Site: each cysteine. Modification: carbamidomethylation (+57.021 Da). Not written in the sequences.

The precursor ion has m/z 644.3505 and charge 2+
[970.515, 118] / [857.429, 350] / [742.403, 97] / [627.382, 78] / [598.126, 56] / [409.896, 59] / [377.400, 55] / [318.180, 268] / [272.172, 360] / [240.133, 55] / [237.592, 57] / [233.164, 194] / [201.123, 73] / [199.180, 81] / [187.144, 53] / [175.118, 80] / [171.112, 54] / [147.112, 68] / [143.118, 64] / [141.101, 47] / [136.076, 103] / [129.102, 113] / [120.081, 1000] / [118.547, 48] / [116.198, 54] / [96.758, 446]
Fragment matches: 175.118 [y1 +R] | 272.172 [y2 +P] | 627.382 [y5 +IIE] | 742.403 [y6 +D] | 857.429 [y7 +D] | 970.515 [y8 +I] | 171.112 [b2 +LG] | 318.180 [b3 +F] | 143.118 [a2] | 120.081 [F immonium]
Ranking:
- LGFIDDIIEPR	99%
Elemental formula: C59H94N14O18
Explained intensity: 61%
Order taken from the database: L1-G2, I7-E9

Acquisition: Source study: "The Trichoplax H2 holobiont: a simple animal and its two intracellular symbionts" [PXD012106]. The biological material was derived from Trichoplax sp. H2. Experimental condition: material: whole animals. Peptides were produced with trypsin as the protease. Data were collected with HCD fragmentation on Q Exactive.